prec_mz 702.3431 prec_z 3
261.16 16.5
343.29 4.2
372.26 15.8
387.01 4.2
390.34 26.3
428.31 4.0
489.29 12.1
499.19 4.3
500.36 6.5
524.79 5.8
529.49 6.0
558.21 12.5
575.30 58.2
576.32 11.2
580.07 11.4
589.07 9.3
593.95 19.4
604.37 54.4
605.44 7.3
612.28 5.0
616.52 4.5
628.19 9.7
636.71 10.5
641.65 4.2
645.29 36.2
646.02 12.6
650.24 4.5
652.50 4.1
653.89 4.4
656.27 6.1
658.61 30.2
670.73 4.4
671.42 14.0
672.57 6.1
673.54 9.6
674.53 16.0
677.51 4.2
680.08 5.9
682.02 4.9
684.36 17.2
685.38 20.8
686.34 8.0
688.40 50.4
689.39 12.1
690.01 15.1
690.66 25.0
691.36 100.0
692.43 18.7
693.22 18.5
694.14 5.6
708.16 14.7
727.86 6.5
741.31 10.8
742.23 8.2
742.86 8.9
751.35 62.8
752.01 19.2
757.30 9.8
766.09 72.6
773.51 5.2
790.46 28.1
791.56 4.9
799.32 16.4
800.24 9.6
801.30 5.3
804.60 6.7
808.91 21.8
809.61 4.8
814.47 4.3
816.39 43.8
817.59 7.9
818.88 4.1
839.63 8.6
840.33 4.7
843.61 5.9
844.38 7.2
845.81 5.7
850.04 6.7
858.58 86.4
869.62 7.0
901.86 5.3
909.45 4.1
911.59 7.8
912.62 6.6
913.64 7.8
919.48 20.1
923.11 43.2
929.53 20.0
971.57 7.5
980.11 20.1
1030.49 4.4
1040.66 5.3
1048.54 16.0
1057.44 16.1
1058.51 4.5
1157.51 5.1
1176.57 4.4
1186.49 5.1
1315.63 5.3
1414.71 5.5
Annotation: 261.16 (y2) | 390.34 (y3) | 489.29 (y4) | 604.37 (y5) | 691.36 (y6) | 790.46 (y7) | 919.48 (y8) | 1048.54 (y9) | 524.79 (y9++) | 1176.57 (y10) | 589.07 (y10++) | 645.29 (y11++) | 766.09 (y13++) | 839.63 (y14++) | 428.31 (b4) | 575.30 (b5) | 688.40 (b6) | 816.39 (b7) | 929.53 (b8) | 1057.44 (b9) | 529.49 (b9++) | 593.95 (b10++) | 1315.63 (b11) | 658.61 (b11++) | 1414.71 (b12) | 708.16 (b12++) | 751.35 (b13++) | 808.91 (b14++) | 858.58 (b15++) | 923.11 (b16++) | 980.11 (b17++) | 372.26 (y3-H2O) | 1030.49 (y9-H2O) | 558.21 (b5-NH3) | 671.42 (b6-NH3) | 799.32 (b7-NH3) | 911.59 (b8-H2O) | 576.32 (b5 isotope) | 605.44 (y5 isotope) | 672.57 (b6-NH3 isotope) | 689.39 (b6 isotope) | 692.43 (y6 isotope) | 791.56 (y7 isotope) | 800.24 (b7-NH3 isotope) | 1058.51 (b9 isotope)
Ranking:
- ANQNFLQLQEEVSDVENK, probability 99%
PTMs: none
Calculated mass: 2104.0073 Da
Intensity explained: 71%
Backbone bonds with an ion: 14 of 17
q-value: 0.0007
Observed mass: 2104.007 Da

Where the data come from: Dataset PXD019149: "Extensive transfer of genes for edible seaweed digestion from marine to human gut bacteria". Origin (species): Bacteroides thetaiotaomicron. Sample details: strain: 3731. Digestion of the proteins employed trypsin. Spectra were recorded on LTQ Orbitrap Classic using CID fragmentation. Fragment tolerance: 0.5 m/z.